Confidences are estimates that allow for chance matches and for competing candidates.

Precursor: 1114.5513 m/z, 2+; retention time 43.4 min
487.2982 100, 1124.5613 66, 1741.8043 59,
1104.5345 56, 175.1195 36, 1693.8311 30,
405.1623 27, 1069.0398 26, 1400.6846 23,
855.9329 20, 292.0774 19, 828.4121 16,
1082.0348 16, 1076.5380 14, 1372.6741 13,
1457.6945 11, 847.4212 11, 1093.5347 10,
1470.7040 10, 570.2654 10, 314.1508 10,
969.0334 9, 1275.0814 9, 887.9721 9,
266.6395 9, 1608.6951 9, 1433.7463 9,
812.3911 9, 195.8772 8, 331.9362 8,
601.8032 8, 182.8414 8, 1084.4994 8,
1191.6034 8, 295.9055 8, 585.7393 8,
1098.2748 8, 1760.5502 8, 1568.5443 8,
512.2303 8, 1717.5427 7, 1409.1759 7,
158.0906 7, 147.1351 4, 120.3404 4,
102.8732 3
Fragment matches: y1 (175.1195), y4 (487.2982), y10 (1124.5613), y13 (1457.6945), y15^2 (855.9329), y17^2 (969.0334), b2 (292.0774), b3 (405.1623), b7 (828.4121), b9 (1104.5345), b12 (1400.6846), b15 (1741.8043), y1-NH3 (158.0906), y15-NH3 (1693.8311), y15-NH3^2 (847.4212), a9 (1076.5380)
Possible identities: {"MC[+57.0215]LLPRGFEPQAPEDLAQR": "secure"}
Mods: carbamidomethylation on C2
Theoretical neutral mass: 2227.0878 Da
Error: +0.1 ppm
Explained intensity: 65%
Order not shown by the fragments: M1-C2, P5-R6, F8-E9, P10-A12, P13-D15, L16-Q18

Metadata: Sample conditions: run type: standard. Method used for fragmentation: HCD. These are synthetic peptides, not a digest.